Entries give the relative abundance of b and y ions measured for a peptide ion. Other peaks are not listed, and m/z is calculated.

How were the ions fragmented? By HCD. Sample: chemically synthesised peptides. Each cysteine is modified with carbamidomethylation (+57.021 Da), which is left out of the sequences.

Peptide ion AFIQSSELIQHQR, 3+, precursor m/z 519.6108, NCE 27
175.119 : 7 [y1]
219.113 : 39 [b2]
284.651 : 1 [y4²⁺]
303.178 : 5 [y2]
332.197 : 6 [b3]
341.193 : 4 [y5²⁺]
397.735 : 4 [y6²⁺]
440.236 : 11 [y3]
460.255 : 1 [b4]
462.257 : 2 [y7²⁺]
505.773 : 10 [y8²⁺]
549.289 : 67 [y9²⁺]
568.295 : 20 [y4]
613.318 : 79 [y10²⁺]
669.860 : 100 [y11²⁺]
681.379 : 12 [y5]
794.463 : 5 [y6]
923.506 : 3 [y7]
1010.538 : 5 [y8]
1097.570 : 12 [y9]

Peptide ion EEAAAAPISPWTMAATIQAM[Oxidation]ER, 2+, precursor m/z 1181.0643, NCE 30
175.119 : 9 [y1]
259.092 : 19 [b2]
330.130 : 50 [b3]
401.167 : 56 [b4]
472.204 : 56 [b5]
543.241 : 43 [b6]
650.293 : 19 [y5]
761.363 : 17 [y13²⁺]
763.377 : 15 [y6]
804.879 : 14 [y14²⁺]
864.424 : 45 [y7]
909.948 : 48 [y16²⁺]
935.461 : 31 [y8]
945.466 : 31 [y17²⁺]
1006.499 : 61 [y9]
1137.539 : 33 [y10]
1238.587 : 39 [y11]
1521.719 : 100 [y13]
1608.751 : 38 [y14]
1818.888 : 57 [y16]

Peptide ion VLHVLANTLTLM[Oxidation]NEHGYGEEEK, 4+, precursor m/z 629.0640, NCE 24
147.113 : 2 [y1]
213.160 : 2 [b2]
276.155 : 3 [y2]
350.219 : 4 [b3]
374.229 : 1 [b7²⁺]
424.753 : 11 [b8²⁺]
449.287 : 2 [b4]
474.707 : 1 [y8²⁺]
481.295 : 1 [b9²⁺]
484.542 : 2 [y12³⁺]
518.224 : 5 [y13³⁺]
531.819 : 3 [b10²⁺]
555.919 : 3 [y14³⁺]
562.371 : 4 [b5]
591.262 : 1 [y5]
633.408 : 5 [b6]
669.767 : 15 [y11²⁺]
726.309 : 23 [y12²⁺]
747.451 : 9 [b7]
776.833 : 100 [y13²⁺]
811.347 : 2 [y7]
833.375 : 13 [y14²⁺]
848.499 : 23 [b8]
883.899 : 3 [y15²⁺]
961.583 : 2 [b9]
1191.491 : 1 [y10]